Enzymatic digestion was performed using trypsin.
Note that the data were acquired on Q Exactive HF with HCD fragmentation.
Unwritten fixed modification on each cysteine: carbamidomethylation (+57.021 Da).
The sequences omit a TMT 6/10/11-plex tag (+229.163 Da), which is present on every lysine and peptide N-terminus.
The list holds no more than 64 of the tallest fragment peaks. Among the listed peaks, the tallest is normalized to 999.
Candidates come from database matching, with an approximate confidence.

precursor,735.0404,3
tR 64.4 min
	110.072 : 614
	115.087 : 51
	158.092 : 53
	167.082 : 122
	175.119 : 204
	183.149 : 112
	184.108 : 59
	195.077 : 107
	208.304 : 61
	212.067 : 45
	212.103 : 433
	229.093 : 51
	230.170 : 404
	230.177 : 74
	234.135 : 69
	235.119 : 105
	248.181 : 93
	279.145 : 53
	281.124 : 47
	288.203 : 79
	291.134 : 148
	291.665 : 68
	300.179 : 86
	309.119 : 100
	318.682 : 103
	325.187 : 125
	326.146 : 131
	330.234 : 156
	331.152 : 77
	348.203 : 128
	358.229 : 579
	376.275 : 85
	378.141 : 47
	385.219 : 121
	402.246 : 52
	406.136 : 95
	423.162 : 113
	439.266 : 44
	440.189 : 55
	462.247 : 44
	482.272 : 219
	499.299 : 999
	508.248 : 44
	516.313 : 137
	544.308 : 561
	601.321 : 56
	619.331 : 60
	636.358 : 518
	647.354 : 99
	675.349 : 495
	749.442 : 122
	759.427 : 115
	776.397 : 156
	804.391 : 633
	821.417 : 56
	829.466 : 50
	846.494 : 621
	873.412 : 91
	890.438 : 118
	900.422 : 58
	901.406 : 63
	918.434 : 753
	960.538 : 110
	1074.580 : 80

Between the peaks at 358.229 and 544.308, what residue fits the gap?
Spacing 186.079 -> tryptophan (W), residue mass 186.079.

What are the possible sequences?
1. QWMENPNNNPIHPNLR: 99%

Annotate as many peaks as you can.
175.119 (y1); 288.203 (y2); 402.246 (y3); 499.299 (y4); 636.358 (y5); 318.682 (y5(2+)); 749.442 (y6); 846.494 (y7); 960.538 (y8); 1074.580 (y9); 358.229 (b1); 544.308 (b2); 675.349 (b3); 804.391 (b4); 918.434 (b5); 158.092 (y1-NH3); 385.219 (y3-NH3); 482.272 (y4-NH3); 619.331 (y5-NH3); 829.466 (y7-NH3); 900.422 (b5-H2O); 901.406 (b5-NH3); 330.234 (a1); 516.313 (a2); 647.354 (a3); 776.397 (a4); 890.438 (a5); 184.108 (internal NP-CO); 212.103 (internal NP); 229.093 (internal NN); 235.119 (internal HP); 325.187 (internal NPI); 326.146 (internal NPN); 348.203 (internal PIH); 440.189 (internal NPNN); 462.247 (internal NPIH); 110.072 (imm H); 230.170 (intact tag)

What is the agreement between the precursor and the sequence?
Calculated m/z: 735.0391; error: +1.7 ppm.